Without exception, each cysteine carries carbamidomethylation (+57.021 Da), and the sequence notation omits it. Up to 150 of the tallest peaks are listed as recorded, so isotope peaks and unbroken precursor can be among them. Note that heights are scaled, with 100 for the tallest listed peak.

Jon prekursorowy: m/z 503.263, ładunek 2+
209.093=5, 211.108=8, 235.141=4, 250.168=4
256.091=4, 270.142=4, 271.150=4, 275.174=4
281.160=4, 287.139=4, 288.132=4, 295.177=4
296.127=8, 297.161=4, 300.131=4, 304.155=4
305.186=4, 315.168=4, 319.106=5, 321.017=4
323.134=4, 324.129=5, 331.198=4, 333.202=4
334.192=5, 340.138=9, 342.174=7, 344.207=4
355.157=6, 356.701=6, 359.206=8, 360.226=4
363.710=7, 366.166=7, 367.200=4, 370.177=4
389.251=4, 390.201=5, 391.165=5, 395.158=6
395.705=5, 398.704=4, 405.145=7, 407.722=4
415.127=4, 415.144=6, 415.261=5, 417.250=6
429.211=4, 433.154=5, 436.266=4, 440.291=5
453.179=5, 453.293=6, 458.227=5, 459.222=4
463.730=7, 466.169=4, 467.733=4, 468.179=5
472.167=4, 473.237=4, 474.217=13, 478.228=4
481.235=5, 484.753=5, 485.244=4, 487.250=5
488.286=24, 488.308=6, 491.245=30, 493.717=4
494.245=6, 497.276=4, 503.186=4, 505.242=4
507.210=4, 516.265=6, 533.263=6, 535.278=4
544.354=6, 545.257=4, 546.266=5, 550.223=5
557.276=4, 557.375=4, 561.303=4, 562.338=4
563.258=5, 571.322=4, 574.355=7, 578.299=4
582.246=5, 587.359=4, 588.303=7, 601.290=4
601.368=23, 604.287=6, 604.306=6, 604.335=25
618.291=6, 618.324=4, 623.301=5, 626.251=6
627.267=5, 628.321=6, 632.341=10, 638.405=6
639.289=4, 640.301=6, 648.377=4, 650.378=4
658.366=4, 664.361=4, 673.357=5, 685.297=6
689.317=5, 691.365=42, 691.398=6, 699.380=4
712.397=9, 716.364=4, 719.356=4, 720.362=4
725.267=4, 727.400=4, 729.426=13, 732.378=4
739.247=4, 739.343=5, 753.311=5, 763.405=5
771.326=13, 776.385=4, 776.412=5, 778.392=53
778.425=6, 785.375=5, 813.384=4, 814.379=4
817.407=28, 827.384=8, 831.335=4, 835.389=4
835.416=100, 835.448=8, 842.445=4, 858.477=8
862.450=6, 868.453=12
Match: GLGSSLTDGAK, firm, 99%
Molecular formula: C41H72N12O17
Intensity explained: 30%
Backbone bonds with an ion: 7 of 10
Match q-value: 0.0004
Measured neutral mass: 1004.511 Da
Stretches of unproven order: G1-L2, G9-K11
Ions assigned: y9 at 835.416 | y8 at 778.392 | y7 at 691.365 | y5 at 491.245 | y9-H2O at 817.407 | y6 at 604.335 | y5-NH3 at 474.217 | y4 at 390.201 | y7-H2O at 673.357 | y5-H2O at 473.237 | b6-H2O at 497.276 | b4 at 315.168 | b4-H2O at 297.161 | y3 at 275.174

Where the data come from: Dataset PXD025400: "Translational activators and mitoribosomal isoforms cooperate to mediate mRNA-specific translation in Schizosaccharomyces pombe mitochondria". Sample species: Schizosaccharomyces pombe 927. Conditions of this sample: material: mitochondria; extract: anti-cMyc immunoprecipitate. Proteins were digested with trypsin. Instrument of acquisition: timsTOF Pro.